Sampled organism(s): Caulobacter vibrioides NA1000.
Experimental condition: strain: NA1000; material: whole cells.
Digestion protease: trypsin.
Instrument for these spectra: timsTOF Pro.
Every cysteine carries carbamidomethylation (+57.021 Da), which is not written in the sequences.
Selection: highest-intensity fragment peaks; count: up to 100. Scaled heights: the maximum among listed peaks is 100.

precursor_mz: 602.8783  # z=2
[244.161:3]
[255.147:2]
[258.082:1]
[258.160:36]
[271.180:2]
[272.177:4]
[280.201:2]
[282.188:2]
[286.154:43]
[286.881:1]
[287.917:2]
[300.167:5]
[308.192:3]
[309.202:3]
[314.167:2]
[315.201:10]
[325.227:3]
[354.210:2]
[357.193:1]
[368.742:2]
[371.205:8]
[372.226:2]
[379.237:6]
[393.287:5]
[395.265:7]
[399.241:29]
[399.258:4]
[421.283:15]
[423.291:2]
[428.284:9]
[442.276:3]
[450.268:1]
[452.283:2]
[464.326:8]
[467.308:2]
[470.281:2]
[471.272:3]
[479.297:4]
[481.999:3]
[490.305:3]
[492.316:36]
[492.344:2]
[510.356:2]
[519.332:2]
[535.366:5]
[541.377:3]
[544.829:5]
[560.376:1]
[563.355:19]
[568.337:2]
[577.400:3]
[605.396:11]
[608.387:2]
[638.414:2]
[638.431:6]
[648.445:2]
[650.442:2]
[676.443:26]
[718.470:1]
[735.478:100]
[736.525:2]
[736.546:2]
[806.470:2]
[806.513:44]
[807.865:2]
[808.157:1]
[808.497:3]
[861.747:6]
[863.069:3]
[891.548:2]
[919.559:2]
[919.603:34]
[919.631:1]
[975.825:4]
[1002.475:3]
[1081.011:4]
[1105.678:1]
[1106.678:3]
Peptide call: VWLAPPLLAPK
How sure: near certain
Chemical formula: C61H97N13O12; Theoretical neutral mass: 1203.7380 Da; Mass error: +3.4 ppm; Share of listed intensity explained: 66%; From protein: 2-oxoacid ferredoxin oxidoreductase Vor (vor, A0A0H3CCR2); Taxon: Caulobacter vibrioides; Observed mass: 1203.742 Da; Order not fixed by the main ion series: A9-K11
Ions assigned: [(258.160, "a2"), (286.154, "b2"), (315.201, "y3"), (371.205, "int. WLA"), (379.237, "int. LAPP"), (395.265, "int. PLLA"), (399.241, "b3"), (421.283, "int. PPLL"), (428.284, "y4"), (470.281, "b4"), (492.316, "int. PPLLA"), (541.377, "y5"), (544.829, "y10-NH3 2+"), (638.431, "y6"), (735.478, "y7"), (806.513, "y8"), (919.603, "y9"), (1105.678, "y10")]